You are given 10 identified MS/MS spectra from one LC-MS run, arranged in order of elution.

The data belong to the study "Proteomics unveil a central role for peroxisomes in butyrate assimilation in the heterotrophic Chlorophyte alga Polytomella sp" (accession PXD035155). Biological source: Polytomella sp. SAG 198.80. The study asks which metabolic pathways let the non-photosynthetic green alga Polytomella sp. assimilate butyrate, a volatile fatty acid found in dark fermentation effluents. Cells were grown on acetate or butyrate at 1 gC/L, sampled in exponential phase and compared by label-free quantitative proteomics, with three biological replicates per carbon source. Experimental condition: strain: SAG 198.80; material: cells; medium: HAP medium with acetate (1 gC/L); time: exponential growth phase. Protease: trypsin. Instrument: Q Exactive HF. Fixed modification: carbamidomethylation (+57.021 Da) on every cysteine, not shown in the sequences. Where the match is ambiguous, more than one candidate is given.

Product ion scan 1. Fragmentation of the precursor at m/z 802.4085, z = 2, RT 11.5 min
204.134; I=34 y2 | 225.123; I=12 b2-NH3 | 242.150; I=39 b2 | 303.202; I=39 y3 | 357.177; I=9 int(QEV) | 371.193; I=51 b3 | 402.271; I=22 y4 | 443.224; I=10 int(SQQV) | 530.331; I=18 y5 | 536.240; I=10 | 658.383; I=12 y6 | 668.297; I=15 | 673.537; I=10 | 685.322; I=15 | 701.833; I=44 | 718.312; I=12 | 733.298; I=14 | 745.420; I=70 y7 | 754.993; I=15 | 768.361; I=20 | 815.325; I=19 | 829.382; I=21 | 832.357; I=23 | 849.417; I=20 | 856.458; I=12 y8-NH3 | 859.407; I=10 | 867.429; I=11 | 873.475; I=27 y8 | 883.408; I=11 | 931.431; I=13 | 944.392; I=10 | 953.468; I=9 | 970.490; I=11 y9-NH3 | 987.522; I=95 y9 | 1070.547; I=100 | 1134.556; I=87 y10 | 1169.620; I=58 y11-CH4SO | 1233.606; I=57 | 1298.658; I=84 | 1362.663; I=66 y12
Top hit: LQEVM[Oxidation]NQSQQVVGK [99%]

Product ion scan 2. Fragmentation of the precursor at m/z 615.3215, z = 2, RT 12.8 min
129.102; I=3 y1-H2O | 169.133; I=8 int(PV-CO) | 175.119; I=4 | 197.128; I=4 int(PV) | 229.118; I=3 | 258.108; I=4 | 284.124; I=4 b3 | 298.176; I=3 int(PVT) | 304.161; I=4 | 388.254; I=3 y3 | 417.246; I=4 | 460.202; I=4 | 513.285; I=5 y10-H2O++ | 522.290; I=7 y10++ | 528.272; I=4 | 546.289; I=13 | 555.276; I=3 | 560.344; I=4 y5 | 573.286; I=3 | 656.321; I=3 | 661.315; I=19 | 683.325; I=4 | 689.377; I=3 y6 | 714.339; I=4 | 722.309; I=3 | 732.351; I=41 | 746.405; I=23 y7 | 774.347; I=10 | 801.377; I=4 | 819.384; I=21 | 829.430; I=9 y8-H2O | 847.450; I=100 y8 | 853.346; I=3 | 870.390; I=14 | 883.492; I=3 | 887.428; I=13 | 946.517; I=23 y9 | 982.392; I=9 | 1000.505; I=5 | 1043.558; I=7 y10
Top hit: ADPVTGETALQK [99%]

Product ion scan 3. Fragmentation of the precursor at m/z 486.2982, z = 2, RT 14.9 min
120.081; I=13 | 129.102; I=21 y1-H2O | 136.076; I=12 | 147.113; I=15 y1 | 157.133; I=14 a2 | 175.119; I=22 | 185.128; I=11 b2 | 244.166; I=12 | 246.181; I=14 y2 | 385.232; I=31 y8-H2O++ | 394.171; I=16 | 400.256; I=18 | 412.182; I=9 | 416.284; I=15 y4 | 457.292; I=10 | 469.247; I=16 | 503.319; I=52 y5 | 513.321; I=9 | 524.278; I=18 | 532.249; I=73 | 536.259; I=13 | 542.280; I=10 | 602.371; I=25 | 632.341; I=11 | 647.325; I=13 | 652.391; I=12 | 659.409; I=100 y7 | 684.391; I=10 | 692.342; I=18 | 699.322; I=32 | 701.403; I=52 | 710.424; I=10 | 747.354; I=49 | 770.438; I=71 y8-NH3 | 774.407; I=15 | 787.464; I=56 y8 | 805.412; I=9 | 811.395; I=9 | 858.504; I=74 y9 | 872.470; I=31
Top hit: IAQGVSGIVK [99%]

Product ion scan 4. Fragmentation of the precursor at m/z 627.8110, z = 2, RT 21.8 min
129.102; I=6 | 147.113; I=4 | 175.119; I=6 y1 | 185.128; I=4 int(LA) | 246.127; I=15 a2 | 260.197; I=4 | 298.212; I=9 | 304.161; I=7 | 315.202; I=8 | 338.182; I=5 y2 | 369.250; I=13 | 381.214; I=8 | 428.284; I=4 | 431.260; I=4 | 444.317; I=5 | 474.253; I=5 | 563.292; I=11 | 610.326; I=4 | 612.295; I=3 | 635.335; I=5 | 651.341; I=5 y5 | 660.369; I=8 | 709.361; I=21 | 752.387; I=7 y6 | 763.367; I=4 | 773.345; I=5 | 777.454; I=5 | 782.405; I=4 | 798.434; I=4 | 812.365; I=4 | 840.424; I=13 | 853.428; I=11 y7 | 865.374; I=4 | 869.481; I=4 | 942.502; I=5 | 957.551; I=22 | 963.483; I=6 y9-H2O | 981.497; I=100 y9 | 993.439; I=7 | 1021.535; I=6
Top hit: CIGATTLAEYR [99%]

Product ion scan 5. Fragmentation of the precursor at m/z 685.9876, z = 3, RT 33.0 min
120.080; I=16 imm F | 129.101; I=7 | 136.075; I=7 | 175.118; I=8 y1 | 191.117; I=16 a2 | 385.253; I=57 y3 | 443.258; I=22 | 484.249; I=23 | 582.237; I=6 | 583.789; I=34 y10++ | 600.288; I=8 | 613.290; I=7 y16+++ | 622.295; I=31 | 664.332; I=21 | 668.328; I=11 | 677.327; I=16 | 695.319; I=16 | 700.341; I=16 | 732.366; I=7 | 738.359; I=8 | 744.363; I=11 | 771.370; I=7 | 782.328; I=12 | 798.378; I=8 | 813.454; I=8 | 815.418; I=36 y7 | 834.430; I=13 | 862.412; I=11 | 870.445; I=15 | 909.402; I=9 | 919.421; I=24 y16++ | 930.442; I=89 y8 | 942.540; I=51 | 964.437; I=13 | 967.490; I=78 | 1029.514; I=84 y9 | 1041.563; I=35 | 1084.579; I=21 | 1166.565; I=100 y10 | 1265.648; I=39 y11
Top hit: AFDNDEVVHVDDSIDPIR [90%]

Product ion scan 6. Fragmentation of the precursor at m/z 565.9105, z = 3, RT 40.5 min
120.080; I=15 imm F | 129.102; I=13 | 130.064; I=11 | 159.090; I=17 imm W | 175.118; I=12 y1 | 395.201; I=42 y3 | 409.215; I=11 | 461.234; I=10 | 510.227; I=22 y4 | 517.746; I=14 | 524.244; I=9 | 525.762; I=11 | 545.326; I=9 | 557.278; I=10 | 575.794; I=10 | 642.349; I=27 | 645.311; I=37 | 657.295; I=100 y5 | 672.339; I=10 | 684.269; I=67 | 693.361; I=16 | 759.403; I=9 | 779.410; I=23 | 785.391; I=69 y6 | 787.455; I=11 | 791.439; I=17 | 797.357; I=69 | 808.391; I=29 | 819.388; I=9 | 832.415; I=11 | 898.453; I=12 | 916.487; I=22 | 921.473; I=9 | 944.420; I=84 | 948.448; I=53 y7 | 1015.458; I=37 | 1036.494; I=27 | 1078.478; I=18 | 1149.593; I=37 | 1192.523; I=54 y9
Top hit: WWMDEYKFDGYR [99%]

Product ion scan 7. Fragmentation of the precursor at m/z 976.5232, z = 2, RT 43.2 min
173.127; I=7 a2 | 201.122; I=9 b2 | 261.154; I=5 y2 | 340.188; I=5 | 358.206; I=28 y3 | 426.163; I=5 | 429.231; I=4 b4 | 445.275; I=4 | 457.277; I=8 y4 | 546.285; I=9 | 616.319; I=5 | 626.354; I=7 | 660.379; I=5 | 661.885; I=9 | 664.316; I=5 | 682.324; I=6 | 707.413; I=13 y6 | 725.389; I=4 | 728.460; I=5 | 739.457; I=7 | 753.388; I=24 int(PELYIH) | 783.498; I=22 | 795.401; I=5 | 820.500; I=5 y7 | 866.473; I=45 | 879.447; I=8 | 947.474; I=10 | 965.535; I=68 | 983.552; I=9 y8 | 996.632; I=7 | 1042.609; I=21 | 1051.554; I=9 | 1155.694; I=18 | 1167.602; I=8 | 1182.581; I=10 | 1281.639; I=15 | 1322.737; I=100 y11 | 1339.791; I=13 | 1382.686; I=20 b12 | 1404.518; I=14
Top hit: SLLDSNPELYIHIVPNK [99%]

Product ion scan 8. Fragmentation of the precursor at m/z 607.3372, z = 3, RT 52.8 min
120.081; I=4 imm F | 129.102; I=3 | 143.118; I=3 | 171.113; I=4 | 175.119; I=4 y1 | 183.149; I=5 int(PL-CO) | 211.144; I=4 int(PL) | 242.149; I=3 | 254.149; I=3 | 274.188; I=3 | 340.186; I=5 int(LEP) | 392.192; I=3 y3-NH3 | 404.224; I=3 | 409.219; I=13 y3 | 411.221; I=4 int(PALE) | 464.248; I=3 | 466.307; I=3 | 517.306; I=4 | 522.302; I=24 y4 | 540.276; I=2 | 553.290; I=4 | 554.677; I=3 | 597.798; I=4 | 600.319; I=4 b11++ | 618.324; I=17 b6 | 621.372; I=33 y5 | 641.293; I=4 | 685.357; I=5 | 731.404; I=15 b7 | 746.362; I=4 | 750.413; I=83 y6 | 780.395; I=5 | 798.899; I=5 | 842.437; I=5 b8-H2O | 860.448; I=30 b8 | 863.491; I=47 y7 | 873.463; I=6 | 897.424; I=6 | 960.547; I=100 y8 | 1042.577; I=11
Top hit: YKGTPALEPLEVIFSR [99%]

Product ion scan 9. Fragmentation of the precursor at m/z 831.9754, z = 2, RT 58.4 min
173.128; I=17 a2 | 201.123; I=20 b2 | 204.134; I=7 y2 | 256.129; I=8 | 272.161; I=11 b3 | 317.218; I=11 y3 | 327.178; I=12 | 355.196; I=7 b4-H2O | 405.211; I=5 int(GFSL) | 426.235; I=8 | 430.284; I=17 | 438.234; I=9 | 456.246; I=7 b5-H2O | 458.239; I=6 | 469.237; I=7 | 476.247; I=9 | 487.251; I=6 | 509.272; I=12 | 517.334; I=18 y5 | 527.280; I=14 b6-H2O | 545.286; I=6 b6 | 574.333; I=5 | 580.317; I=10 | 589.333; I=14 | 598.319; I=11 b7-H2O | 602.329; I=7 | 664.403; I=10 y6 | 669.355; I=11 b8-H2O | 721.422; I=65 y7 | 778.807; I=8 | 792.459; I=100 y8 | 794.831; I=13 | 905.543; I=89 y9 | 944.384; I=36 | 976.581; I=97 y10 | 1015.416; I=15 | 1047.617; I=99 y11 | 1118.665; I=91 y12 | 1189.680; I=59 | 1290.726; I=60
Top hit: TVATTAAAAIAGFSLLGK [99%]

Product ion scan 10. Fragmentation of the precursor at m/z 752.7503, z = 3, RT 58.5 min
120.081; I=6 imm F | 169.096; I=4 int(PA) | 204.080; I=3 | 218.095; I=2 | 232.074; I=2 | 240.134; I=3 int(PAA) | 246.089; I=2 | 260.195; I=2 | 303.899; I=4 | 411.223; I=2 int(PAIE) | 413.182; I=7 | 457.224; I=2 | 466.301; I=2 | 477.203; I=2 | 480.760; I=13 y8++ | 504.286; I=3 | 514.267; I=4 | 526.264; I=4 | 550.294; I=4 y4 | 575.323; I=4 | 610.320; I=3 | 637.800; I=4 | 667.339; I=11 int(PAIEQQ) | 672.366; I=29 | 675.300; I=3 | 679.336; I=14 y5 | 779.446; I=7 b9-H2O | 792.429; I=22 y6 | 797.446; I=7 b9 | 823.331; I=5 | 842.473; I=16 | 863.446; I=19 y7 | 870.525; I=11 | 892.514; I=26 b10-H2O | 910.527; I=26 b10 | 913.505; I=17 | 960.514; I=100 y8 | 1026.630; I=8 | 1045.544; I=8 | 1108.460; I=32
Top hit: LGLLQAGGSLPAAFPAIEQQFK [90%]